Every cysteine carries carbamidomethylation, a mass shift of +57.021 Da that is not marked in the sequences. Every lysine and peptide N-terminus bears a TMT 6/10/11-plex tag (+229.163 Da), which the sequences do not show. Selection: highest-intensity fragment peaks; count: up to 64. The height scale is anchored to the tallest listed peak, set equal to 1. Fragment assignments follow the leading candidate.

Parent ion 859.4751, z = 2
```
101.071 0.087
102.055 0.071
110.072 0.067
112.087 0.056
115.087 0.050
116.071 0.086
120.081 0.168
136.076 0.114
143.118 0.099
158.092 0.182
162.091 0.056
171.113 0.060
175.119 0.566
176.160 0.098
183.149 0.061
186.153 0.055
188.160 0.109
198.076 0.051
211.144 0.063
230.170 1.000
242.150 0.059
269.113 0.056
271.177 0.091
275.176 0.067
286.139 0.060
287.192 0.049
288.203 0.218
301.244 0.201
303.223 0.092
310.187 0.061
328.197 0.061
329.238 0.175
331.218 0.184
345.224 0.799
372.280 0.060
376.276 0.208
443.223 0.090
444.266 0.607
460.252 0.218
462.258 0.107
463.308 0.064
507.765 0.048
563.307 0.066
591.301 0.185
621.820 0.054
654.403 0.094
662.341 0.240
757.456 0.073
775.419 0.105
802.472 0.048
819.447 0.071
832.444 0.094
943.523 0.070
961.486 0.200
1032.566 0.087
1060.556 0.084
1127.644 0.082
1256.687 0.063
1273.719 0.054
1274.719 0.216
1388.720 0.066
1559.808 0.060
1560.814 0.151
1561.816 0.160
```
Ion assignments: 101.071 Imm-Q, 102.055 Imm-E, 112.087 Imm-R-NH3, 158.092 y1-NH3, 175.119 y1, 230.170 tag ion, 242.150 int AIG, 271.177 y2-NH3, 286.139 int GEV, 288.203 y2, 303.223 a1, 331.218 b1, 462.258 b2, 563.307 a3, 591.301 b3, 662.341 b4, 757.456 y6, 775.419 b5, 832.444 b6, 943.523 y8, 961.486 b7, 1032.566 a8, 1060.556 b8, 1127.644 y10, 1256.687 y11
Likeliest peptide: TMEAIGEVLQELR (99%)
Modifications: only the fixed ones | Chemical formula: C71[13C]4H129N18[15N]O24S | Mass error: +4.3 ppm | Matched intensity: 46% | Backbone bonds with an ion: 10 of 12

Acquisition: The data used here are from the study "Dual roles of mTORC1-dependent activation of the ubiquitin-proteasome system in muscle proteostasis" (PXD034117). Organism(s): Mus musculus. Recorded for this sample: material: skeletal muscle. Proteins were cut into peptides with trypsin. The peptides were measured on Q Exactive HF.